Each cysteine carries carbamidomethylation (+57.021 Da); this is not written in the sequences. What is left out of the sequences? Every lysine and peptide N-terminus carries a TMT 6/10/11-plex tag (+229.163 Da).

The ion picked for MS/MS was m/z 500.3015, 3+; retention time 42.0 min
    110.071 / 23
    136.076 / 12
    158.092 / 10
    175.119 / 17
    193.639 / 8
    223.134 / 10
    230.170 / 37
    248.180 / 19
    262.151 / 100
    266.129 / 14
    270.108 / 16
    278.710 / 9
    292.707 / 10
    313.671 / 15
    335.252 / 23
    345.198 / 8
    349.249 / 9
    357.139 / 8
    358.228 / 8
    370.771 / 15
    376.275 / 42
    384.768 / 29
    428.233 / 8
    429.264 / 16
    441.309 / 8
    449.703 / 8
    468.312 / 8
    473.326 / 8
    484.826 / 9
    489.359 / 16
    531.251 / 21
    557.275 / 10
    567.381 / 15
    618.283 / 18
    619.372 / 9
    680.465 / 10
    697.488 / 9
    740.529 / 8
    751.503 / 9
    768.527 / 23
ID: RVVIAISPGDSR, very high
Modified residues: only the fixed ones | Formula: C62[13C]4H116N19[15N]O19 | Theoretical neutral mass: 1497.8830 Da | Precursor error: -0.2 ppm | Bond coverage: 8 of 11 | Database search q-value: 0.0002 | Observed mass: 1497.883 Da | Residues whose order the peaks leave open: P8-D10
What each peak is: 158.092 y1-NH3; 175.119 y1; 193.639 b1++; 230.170 whole tag; 262.151 y2; 266.129 y5++; 270.108 int PGD; 292.707 b3++; 349.249 b4++; 357.139 int SPGD; 384.768 b5++; 441.309 b6++; 468.312 b2-NH3; 484.826 b7++; 531.251 y5; 567.381 b3-NH3; 618.283 y6; 619.372 b10++; 680.465 b4-NH3; 697.488 b4; 740.529 a5; 751.503 b5-NH3; 768.527 b5

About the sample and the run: Protein digestion was performed with trypsin.